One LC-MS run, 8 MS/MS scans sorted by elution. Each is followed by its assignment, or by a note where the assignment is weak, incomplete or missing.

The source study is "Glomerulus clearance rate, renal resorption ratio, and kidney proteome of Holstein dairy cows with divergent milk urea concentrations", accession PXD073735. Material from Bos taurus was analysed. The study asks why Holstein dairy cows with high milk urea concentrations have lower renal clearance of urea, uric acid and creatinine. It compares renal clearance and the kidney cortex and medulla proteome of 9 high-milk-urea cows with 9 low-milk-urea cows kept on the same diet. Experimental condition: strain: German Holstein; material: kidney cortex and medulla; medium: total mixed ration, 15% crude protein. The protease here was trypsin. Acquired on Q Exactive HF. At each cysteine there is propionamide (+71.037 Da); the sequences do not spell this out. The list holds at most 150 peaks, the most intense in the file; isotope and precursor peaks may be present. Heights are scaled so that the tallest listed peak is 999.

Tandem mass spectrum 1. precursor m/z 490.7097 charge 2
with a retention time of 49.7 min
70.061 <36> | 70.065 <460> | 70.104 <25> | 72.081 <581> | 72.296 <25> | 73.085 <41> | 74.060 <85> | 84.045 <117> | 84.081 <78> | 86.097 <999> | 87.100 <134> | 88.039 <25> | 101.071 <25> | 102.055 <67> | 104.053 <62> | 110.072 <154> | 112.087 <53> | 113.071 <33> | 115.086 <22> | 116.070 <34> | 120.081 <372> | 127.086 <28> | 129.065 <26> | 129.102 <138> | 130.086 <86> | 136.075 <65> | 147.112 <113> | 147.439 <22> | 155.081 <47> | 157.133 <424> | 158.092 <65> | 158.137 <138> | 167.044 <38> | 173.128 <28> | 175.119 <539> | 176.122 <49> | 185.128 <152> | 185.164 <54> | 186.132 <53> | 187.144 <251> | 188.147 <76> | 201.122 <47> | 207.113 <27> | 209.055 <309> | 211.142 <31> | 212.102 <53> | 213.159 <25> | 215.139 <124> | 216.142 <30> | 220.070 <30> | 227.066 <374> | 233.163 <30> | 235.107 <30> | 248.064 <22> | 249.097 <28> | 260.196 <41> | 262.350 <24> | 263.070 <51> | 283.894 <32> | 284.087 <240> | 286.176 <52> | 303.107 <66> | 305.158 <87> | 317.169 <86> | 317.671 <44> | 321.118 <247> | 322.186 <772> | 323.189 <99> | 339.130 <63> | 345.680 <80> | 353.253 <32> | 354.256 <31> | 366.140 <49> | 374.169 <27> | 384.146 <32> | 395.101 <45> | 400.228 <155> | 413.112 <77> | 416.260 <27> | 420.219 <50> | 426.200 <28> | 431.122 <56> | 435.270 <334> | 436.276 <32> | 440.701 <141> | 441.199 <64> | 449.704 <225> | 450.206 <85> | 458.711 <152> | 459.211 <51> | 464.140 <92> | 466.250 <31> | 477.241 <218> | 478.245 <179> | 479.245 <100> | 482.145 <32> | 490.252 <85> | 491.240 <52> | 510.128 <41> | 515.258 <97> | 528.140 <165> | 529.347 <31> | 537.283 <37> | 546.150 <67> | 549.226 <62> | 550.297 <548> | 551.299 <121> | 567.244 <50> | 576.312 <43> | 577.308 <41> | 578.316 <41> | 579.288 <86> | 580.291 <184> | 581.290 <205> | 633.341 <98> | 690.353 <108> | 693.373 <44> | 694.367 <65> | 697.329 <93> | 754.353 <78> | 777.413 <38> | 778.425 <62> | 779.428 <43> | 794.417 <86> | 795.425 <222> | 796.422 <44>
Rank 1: EN[Ammonia-loss]GM[Oxidation]DIFR (75%); something else (25%)
Marked peaks:
| m/z | ion |
|---|---|
| 84.045 | imm. E-H2O |
| 86.097 | imm. L/I |
| 87.100 | imm. L/I isotope |
| 88.039 | imm. D |
| 102.055 | a1 |
| 104.053 | imm. M |
| 112.087 | imm. R-NH3 |
| 120.081 | imm. F |
| 158.092 | y1-NH3 |
| 175.119 | y1 |
| 176.122 | y1 isotope |
| 209.055 | b2-H2O |
| 227.066 | b2 |
| 263.070 | int. M[Oxidation]D |
| 284.087 | b3 |
| 305.158 | y2-NH3 |
| 322.186 | y2 |
| 323.189 | y2 isotope |
| 413.112 | b4-H2O |
| 431.122 | b4 |
| 435.270 | y3 |
| 436.276 | y3 isotope |
| 458.711 | p-CH4SO^2+ |
| 459.211 | p-CH4SO^2+ isotope |
| 528.140 | b5-H2O |
| 546.150 | b5 |
| 550.297 | y4 |
| 551.299 | y4 isotope |
| 690.353 | y6-CH4SO |
| 697.329 | y5 |
| 754.353 | y6 |

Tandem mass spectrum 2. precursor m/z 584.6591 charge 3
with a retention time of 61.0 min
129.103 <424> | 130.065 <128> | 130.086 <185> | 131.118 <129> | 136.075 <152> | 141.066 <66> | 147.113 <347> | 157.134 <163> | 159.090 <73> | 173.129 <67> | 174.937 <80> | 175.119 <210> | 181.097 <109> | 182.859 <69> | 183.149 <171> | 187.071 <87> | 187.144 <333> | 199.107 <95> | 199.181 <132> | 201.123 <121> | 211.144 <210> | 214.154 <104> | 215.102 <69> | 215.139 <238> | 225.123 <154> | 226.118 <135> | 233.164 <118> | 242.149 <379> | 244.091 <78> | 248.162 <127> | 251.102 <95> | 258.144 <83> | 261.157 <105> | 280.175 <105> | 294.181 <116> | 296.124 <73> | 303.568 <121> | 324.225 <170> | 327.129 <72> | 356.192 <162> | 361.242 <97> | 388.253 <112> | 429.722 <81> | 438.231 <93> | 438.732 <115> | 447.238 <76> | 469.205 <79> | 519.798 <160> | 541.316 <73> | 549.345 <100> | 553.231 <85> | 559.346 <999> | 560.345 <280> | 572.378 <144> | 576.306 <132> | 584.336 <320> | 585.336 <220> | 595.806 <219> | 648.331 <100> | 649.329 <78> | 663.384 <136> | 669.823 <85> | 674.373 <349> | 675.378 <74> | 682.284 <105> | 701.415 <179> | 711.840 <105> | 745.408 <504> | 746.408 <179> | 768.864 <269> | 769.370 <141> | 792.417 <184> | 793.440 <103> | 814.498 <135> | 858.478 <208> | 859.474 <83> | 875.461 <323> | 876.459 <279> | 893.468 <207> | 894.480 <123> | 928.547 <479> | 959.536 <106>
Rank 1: LPLPQNETLADPTLTK selected as M+1 (98%)
Marked peaks:
| m/z | ion |
|---|---|
| 129.103 | y1-H2O |
| 130.086 | y1-NH3 |
| 147.113 | y1 |
| 183.149 | a2 |
| 211.144 | b2 |
| 248.162 | y2 |
| 280.175 | y5^2+ |
| 324.225 | b3 |
| 361.242 | y3 |
| 469.205 | int. PQNE |
| 549.345 | b5 |
| 559.346 | y5 |
| 560.345 | y5 isotope |
| 663.384 | b6 |
| 674.373 | y6 |
| 675.378 | y6 isotope |
| 745.408 | y7 |
| 746.408 | y7 isotope |
| 792.417 | b7 |
| 858.478 | y8 |
| 875.461 | b8-H2O |
| 876.459 | b8-H2O isotope |
| 893.468 | b8 |
| 959.536 | y9 |

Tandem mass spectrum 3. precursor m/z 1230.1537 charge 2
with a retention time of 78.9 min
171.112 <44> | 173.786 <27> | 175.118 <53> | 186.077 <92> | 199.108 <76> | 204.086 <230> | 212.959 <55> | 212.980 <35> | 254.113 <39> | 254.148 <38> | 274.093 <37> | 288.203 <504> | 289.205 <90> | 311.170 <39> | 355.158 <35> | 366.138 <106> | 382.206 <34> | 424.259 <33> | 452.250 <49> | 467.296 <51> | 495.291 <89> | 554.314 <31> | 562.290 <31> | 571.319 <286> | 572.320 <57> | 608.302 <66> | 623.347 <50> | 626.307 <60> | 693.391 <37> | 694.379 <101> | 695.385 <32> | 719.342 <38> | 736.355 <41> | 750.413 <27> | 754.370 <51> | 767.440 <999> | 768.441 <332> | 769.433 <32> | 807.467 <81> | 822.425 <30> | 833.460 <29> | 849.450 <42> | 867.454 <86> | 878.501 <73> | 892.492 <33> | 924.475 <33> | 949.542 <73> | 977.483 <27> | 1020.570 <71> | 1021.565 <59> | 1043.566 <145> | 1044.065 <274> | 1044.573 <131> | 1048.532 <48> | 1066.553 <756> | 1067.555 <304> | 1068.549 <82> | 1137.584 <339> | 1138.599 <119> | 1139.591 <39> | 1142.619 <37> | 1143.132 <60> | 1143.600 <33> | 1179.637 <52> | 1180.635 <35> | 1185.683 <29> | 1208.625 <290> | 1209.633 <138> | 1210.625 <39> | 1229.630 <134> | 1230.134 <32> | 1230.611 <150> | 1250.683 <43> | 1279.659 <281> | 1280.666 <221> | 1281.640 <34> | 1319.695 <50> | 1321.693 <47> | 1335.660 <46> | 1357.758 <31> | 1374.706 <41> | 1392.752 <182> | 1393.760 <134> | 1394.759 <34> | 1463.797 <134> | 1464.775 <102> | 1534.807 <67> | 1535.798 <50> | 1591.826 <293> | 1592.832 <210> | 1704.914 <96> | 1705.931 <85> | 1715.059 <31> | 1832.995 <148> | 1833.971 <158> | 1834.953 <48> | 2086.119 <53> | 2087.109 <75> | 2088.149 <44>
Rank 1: SSPTPGVGALGAALAAAPSDPVPADLR selected as M+1 (99%)
Marked peaks:
| m/z | ion |
|---|---|
| 171.112 | int. LG |
| 175.118 | y1 |
| 199.108 | int. PT |
| 254.113 | b3-H2O |
| 254.148 | int. PGV |
| 288.203 | y2 |
| 289.205 | y2 isotope |
| 311.170 | int. PGVG |
| 355.158 | b4-H2O |
| 382.206 | int. PGVGA |
| 452.250 | int. PTPGV |
| 495.291 | int. PGVGAL |
| 571.319 | y5 |
| 572.320 | y5 isotope |
| 608.302 | b7-H2O |
| 626.307 | b7 |
| 736.355 | b9-H2O |
| 750.413 | y7-NH3 |
| 754.370 | b9 |
| 767.440 | y7 |
| 768.441 | y7 isotope |
| 849.450 | b10-H2O |
| 867.454 | b10 |
| 924.475 | b11 |
| 1043.566 | y23^2+ |
| 1044.065 | y23^2+ isotope |
| 1044.573 | y23^2+ 2nd isotope |
| 1048.532 | b13-H2O |
| 1066.553 | b13 |
| 1067.555 | b13 isotope |
| 1068.549 | b13 2nd isotope |
| 1137.584 | y11 |
| 1142.619 | y25^2+ |
| 1179.637 | b14 |
| 1180.635 | b14 isotope |
| 1208.625 | y12 |
| 1209.633 | y12 isotope |
| 1250.683 | b15 |
| 1279.659 | y13 |
| 1280.666 | y13 isotope |
| 1321.693 | b16 |
| 1392.752 | b17 |
| 1393.760 | b17 isotope |
| 1394.759 | b17 2nd isotope |
| 1463.797 | y15 |
| 1534.807 | y16 |
| 1535.798 | y16 isotope |
| 1591.826 | y17 |
| 1592.832 | y17 isotope |
| 1704.914 | y18 |
| 1705.931 | y18 isotope |
| 1832.995 | y20 |
| 2086.119 | y23 |
| 2087.109 | y23 isotope |

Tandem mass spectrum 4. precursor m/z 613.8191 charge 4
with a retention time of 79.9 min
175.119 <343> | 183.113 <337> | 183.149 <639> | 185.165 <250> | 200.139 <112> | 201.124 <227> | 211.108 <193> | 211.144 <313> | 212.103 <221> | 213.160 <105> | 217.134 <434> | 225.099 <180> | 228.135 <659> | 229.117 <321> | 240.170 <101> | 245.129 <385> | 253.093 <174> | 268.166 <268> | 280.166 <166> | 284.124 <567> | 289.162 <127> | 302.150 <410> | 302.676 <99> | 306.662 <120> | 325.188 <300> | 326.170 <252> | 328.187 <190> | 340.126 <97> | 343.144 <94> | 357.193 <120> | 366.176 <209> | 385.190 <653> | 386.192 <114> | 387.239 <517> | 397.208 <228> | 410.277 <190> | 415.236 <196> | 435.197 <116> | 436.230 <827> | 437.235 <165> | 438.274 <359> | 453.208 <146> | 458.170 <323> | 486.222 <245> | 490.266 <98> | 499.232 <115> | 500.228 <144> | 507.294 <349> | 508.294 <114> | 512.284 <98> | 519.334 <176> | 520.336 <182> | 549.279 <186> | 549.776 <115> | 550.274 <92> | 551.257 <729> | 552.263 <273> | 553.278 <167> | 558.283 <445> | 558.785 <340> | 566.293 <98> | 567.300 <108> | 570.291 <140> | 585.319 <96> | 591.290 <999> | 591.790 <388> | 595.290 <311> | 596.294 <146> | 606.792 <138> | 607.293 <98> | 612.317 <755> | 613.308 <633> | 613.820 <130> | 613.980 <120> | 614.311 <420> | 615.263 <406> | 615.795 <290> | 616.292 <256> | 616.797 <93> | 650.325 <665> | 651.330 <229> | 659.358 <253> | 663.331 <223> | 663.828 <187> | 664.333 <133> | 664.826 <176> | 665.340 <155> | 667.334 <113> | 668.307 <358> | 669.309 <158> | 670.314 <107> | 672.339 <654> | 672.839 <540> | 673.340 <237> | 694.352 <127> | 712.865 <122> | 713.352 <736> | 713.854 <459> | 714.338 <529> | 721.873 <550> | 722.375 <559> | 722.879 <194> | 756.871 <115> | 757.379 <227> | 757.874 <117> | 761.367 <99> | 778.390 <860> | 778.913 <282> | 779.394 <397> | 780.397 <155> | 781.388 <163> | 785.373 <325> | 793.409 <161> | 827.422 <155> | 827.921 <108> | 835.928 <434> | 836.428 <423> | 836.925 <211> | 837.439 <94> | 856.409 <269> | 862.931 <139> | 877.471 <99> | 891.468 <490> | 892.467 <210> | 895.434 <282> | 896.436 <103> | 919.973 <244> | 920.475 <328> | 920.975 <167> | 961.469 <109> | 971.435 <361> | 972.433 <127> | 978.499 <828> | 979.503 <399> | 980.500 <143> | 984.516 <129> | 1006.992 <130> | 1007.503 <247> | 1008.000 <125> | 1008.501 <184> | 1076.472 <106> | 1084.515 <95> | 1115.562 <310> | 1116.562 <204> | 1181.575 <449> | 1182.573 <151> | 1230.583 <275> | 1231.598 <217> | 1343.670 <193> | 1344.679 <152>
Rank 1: INPICPADLVIDHSIQVDFNR selected as M+2 (99%)
Marked peaks:
| m/z | ion |
|---|---|
| 175.119 | y1 |
| 183.113 | int. SI-H2O |
| 183.149 | int. PI-CO |
| 185.165 | int. LV-CO |
| 200.139 | a2 |
| 201.124 | int. SI |
| 211.108 | b2-NH3 |
| 211.144 | int. PI |
| 212.103 | int. NP |
| 213.160 | int. LV |
| 225.099 | int. HS |
| 228.135 | b2 |
| 229.117 | int. DL |
| 253.093 | int. DH |
| 284.124 | int. PAD |
| 289.162 | y2 |
| 325.188 | b3 |
| 328.187 | int. DLV |
| 340.126 | int. DHS |
| 343.144 | int. CPA |
| 366.176 | int. IDH |
| 385.190 | int. PIC |
| 386.192 | int. PIC isotope |
| 397.208 | int. PADL |
| 410.277 | a4 |
| 436.230 | y3 |
| 437.235 | y3 isotope |
| 438.274 | b4 |
| 453.208 | int. IDHS |
| 458.170 | int. CPAD |
| 499.232 | int. NPIC |
| 549.279 | y9-H2O^2+ |
| 549.776 | y9-H2O^2+ isotope |
| 550.274 | y9-H2O^2+ 2nd isotope |
| 551.257 | y4 |
| 552.263 | y4 isotope |
| 553.278 | int. PICPA |
| 558.283 | y9^2+ |
| 558.785 | y9^2+ isotope |
| 595.290 | b5-NH3 |
| 596.294 | b5-NH3 isotope |
| 606.792 | y10-H2O^2+ |
| 607.293 | y10-H2O^2+ isotope |
| 615.795 | y10^2+ |
| 616.292 | y10^2+ isotope |
| 616.797 | y10^2+ 2nd isotope |
| 650.325 | y5 |
| 651.330 | y5 isotope |
| 663.331 | y11-H2O^2+ |
| 663.828 | y11-H2O^2+ isotope |
| 664.333 | y11-H2O^2+ 2nd isotope |
| 668.307 | int. PICPAD |
| 669.309 | int. PICPAD isotope |
| 670.314 | int. PICPAD 2nd isotope |
| 672.339 | y11^2+ |
| 672.839 | y11^2+ isotope |
| 673.340 | y11^2+ 2nd isotope |
| 712.865 | y12-H2O^2+ |
| 721.873 | y12^2+ |
| 722.375 | y12^2+ isotope |
| 722.879 | y12^2+ 2nd isotope |
| 778.390 | y6 |
| 779.394 | y6 isotope |
| 780.397 | y6 2nd isotope |
| 827.422 | y14-NH3^2+ |
| 827.921 | y14-NH3^2+ isotope |
| 835.928 | y14^2+ |
| 836.428 | y14^2+ isotope |
| 836.925 | y14^2+ 2nd isotope |
| 862.931 | y15-NH3^2+ |
| 891.468 | y7 |
| 892.467 | y7 isotope |
| 895.434 | b8 |
| 896.436 | b8 isotope |
| 919.973 | y16^2+ |
| 920.475 | y16^2+ isotope |
| 920.975 | y16^2+ 2nd isotope |
| 961.469 | y8-NH3 |
| 978.499 | y8 |
| 979.503 | y8 isotope |
| 980.500 | y8 2nd isotope |
| 1006.992 | y17^2+ |
| 1115.562 | y9 |
| 1116.562 | y9 isotope |
| 1230.583 | y10 |
| 1343.670 | y11 |
| 1344.679 | y11 isotope |

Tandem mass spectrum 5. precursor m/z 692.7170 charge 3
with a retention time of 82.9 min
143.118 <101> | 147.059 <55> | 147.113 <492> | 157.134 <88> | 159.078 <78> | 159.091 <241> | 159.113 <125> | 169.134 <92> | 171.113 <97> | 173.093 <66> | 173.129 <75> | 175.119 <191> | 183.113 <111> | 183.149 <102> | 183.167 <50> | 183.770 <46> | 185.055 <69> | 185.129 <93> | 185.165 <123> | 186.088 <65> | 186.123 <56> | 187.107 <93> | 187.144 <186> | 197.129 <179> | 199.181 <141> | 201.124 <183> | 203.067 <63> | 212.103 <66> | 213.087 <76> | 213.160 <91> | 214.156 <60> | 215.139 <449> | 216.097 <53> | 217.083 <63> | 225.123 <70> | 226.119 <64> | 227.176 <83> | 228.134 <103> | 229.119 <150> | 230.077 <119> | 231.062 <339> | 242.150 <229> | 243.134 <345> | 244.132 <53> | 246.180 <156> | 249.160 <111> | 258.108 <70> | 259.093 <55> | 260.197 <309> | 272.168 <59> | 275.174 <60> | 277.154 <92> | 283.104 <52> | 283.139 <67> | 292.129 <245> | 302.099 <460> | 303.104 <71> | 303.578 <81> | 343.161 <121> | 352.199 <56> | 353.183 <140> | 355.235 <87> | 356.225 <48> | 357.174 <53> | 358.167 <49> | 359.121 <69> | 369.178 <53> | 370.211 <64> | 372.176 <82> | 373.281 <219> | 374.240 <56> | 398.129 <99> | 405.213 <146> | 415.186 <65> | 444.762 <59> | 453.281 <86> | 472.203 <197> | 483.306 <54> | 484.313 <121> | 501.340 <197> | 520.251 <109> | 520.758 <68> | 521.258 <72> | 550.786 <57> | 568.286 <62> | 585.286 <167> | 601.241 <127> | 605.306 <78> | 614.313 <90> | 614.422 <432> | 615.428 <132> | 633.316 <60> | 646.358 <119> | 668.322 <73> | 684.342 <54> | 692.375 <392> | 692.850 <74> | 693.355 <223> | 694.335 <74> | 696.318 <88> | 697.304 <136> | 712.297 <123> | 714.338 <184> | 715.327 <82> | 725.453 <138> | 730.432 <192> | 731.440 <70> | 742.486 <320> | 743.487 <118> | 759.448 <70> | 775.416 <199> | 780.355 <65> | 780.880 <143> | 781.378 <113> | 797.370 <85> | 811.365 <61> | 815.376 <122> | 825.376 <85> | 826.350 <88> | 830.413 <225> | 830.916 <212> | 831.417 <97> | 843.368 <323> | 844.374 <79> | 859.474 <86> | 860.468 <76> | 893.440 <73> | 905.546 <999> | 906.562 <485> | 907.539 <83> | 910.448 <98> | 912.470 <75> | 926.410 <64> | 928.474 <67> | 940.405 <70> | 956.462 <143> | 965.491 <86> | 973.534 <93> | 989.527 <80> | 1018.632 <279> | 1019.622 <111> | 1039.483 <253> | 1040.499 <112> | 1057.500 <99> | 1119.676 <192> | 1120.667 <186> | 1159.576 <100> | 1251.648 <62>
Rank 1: LENDLEELTLYQIQLLK selected as M+1 (99%)
Marked peaks:
| m/z | ion |
|---|---|
| 147.113 | y1 |
| 187.144 | y3^2+ |
| 199.181 | int. LL-CO |
| 201.124 | int. DL-CO |
| 214.156 | int. QI-CO |
| 215.139 | a2 |
| 225.123 | b2-H2O |
| 227.176 | int. LL |
| 229.119 | int. DL |
| 230.077 | int. ND |
| 242.150 | int. QI |
| 243.134 | b2 |
| 249.160 | int. LY-CO |
| 259.093 | int. EE |
| 260.197 | y2 |
| 277.154 | int. LY |
| 292.129 | int. YQ |
| 343.161 | int. NDL |
| 355.235 | int. IQL |
| 357.174 | b3 |
| 359.121 | int. END |
| 370.211 | int. QIQ |
| 372.176 | int. LEE |
| 373.281 | y3 |
| 405.213 | int. LYQ |
| 444.762 | y7-NH3^2+ |
| 453.281 | y7^2+ |
| 472.203 | b4 |
| 484.313 | y4-NH3 |
| 501.340 | y4 |
| 585.286 | b5 |
| 614.422 | y5 |
| 615.428 | y5 isotope |
| 696.318 | b6-H2O |
| 697.304 | b6-NH3 |
| 714.338 | b6 |
| 725.453 | y6-NH3 |
| 742.486 | y6 |
| 743.487 | y6 isotope |
| 815.376 | a7 |
| 826.350 | b7-NH3 |
| 843.368 | b7 |
| 844.374 | b7 isotope |
| 905.546 | y7 |
| 956.462 | b8 |
| 1018.632 | y8 |
| 1039.483 | b9-H2O |
| 1057.500 | b9 |
| 1119.676 | y9 |

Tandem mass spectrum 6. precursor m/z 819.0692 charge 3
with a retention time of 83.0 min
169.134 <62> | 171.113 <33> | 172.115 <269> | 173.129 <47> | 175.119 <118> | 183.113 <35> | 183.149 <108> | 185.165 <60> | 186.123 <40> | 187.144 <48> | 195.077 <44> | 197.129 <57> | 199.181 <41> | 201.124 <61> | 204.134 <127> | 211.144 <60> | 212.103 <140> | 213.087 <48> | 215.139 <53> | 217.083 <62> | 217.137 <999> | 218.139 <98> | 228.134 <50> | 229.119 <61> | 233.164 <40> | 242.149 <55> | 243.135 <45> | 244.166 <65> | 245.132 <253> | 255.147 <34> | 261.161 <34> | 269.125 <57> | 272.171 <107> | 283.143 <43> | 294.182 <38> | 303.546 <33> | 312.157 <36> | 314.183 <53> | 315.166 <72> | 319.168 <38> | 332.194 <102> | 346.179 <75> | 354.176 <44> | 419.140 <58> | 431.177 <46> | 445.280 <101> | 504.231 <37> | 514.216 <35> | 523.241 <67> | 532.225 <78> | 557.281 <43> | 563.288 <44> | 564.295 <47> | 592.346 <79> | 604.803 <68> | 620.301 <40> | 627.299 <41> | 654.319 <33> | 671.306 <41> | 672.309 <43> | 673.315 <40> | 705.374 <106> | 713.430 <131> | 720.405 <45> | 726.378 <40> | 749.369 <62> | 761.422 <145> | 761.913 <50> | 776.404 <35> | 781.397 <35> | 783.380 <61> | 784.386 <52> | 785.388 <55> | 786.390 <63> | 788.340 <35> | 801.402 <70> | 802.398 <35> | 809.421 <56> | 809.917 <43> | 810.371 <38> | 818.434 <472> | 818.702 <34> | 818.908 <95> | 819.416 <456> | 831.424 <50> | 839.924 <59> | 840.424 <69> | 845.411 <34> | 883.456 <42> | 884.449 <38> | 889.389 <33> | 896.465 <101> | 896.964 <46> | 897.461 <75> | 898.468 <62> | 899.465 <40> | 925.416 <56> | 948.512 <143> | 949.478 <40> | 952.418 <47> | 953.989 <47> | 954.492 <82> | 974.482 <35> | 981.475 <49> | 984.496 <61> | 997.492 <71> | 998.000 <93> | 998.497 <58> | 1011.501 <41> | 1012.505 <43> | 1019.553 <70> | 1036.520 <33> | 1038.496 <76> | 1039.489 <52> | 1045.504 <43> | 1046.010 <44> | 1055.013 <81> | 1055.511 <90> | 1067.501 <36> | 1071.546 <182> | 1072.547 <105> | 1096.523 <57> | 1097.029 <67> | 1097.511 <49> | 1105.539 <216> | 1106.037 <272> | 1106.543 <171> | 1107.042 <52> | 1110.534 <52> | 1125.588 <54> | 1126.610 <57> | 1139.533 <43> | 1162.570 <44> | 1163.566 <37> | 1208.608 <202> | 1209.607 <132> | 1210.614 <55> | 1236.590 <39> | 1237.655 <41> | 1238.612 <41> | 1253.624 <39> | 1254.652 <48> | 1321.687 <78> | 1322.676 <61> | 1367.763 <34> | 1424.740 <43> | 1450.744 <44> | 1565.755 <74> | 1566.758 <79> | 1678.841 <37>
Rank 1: MLTDSDLIDEIHSTYQFLQGK selected as M+1 (99%)
Marked peaks:
| m/z | ion |
|---|---|
| 186.123 | y2-H2O |
| 187.144 | int. LT-CO |
| 197.129 | int. LT-H2O |
| 201.124 | int. DL-CO |
| 204.134 | y2 |
| 215.139 | int. LT |
| 217.083 | int. TD |
| 217.137 | a2 |
| 218.139 | a2 isotope |
| 229.119 | int. DL |
| 233.164 | int. FL-CO |
| 242.149 | int. LQ |
| 243.135 | int. EI |
| 245.132 | b2 |
| 261.161 | int. FL |
| 314.183 | y3-H2O |
| 315.166 | y3-NH3 |
| 332.194 | y3 |
| 346.179 | b3 |
| 419.140 | int. TDSD |
| 431.177 | int. DSDL |
| 445.280 | y4 |
| 592.346 | y5 |
| 604.803 | y10^2+ |
| 720.405 | y6 |
| 783.380 | y13^2+ |
| 831.424 | y14-NH3^2+ |
| 839.924 | y14^2+ |
| 840.424 | y14^2+ isotope |
| 883.456 | y7 |
| 896.465 | y15^2+ |
| 896.964 | y15^2+ isotope |
| 897.461 | y15^2+ 2nd isotope |
| 953.989 | y16^2+ |
| 954.492 | y16^2+ isotope |
| 997.492 | y17^2+ |
| 998.000 | y17^2+ isotope |
| 998.497 | y17^2+ 2nd isotope |
| 1055.013 | y18^2+ |
| 1055.511 | y18^2+ isotope |
| 1071.546 | y9 |
| 1072.547 | y9 isotope |
| 1096.523 | y19-H2O^2+ |
| 1097.029 | y19-H2O^2+ isotope |
| 1105.539 | y19^2+ |
| 1106.037 | y19^2+ isotope |
| 1106.543 | y19^2+ 2nd isotope |
| 1107.042 | y19^2+ 3rd isotope |
| 1208.608 | y10 |
| 1209.607 | y10 isotope |
| 1210.614 | y10 2nd isotope |
| 1321.687 | y11 |
| 1450.744 | y12 |
| 1565.755 | y13 |
| 1566.758 | y13 isotope |
| 1678.841 | y14 |

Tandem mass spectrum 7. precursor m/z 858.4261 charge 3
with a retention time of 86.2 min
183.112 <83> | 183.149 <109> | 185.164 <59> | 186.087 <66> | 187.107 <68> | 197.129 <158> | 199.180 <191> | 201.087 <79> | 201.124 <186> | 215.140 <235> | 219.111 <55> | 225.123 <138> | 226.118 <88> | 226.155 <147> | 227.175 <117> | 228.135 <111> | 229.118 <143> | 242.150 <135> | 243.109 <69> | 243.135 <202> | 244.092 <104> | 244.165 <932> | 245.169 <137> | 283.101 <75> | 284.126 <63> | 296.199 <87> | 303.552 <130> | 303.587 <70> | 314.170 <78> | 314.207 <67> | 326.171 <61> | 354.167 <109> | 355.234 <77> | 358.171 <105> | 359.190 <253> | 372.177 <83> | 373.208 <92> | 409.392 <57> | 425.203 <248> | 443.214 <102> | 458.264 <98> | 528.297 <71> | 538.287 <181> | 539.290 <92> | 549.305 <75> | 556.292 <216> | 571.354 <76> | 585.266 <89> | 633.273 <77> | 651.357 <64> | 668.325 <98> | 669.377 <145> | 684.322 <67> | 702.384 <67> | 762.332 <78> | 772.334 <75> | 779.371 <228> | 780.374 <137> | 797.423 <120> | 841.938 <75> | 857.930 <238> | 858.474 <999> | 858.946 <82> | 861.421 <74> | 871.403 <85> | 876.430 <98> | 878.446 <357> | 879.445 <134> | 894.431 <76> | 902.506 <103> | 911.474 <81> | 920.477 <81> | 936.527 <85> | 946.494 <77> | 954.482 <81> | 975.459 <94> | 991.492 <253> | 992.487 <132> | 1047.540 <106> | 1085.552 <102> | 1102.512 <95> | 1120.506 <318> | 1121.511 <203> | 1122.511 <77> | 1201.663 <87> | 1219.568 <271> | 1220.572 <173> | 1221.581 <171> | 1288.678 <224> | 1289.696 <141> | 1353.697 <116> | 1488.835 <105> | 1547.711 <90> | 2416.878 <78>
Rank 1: ELEALIQNLDNVVEDCMLVDPK selected as M+2 (70%); ELEALIQN[Deamidated]LDNVVEDCMLVDPK selected as M+1 (15%); ELEALIQNLDN[Deamidated]VVEDCMLVDPK selected as M+1 (10%)
The 1 Da shift has two readings: isotope or deamidation.
Marked peaks for the leading candidate:
| m/z | ion |
|---|---|
| 215.140 | a2 |
| 225.123 | b2-H2O |
| 226.155 | y2-H2O |
| 243.135 | b2 |
| 244.165 | y2 |
| 245.169 | y2 isotope |
| 314.170 | int. LEA |
| 354.167 | b3-H2O |
| 355.234 | int. LIQ |
| 359.190 | y3 |
| 372.177 | b3 |
| 425.203 | b4-H2O |
| 443.214 | b4 |
| 458.264 | y4 |
| 538.287 | b5-H2O |
| 539.290 | b5-H2O isotope |
| 556.292 | b5 |
| 571.354 | y5 |
| 669.377 | b6 |
| 702.384 | y6 |
| 876.430 | y7 |
| 911.474 | b8 |
| 1102.512 | y9-H2O |
| 1120.506 | y9 |
| 1121.511 | y9 isotope |
| 1122.511 | y9 2nd isotope |
| 1219.568 | y10 |
| 1220.572 | y10 isotope |
| 1221.581 | y10 2nd isotope |
| 1547.711 | y13 |

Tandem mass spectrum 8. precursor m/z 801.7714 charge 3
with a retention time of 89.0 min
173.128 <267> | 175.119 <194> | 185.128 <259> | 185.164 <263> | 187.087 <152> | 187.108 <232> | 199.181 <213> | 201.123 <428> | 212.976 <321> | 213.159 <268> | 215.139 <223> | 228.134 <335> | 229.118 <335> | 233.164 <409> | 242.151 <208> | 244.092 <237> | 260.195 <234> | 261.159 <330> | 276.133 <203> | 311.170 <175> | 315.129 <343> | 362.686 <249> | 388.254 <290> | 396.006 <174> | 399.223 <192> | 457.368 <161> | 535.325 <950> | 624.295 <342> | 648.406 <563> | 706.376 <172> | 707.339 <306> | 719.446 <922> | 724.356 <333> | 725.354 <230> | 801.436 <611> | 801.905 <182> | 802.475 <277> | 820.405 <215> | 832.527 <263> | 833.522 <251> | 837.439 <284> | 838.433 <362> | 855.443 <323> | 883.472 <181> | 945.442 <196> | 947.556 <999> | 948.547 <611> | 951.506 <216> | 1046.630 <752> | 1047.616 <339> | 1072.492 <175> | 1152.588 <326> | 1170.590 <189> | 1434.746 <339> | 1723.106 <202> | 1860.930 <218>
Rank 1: QDAVNLTLIDSWVDIAIFQLK selected as M+1 (99%)
Marked peaks:
| m/z | ion |
|---|---|
| 185.128 | int. IA |
| 201.123 | int. ID-CO |
| 215.139 | int. LT |
| 228.134 | int. NL |
| 229.118 | int. ID |
| 233.164 | int. IF-CO |
| 244.092 | b2 |
| 260.195 | y2 |
| 261.159 | int. IF |
| 276.133 | int. FQ |
| 315.129 | b3 |
| 388.254 | y3 |
| 399.223 | int. VDIA |
| 535.325 | y4 |
| 624.295 | b6-NH3 |
| 648.406 | y5 |
| 719.446 | y6 |
| 724.356 | b7-H2O |
| 725.354 | b7-H2O isotope |
| 801.436 | p^3+ |
| 832.527 | y7 |
| 837.439 | b8-H2O |
| 838.433 | b8-NH3 |
| 855.443 | b8 |
| 947.556 | y8 |
| 951.506 | b9-NH3 |
| 1046.630 | y9 |
| 1152.588 | b11-H2O |
| 1170.590 | b11 |
| 1434.746 | y12 |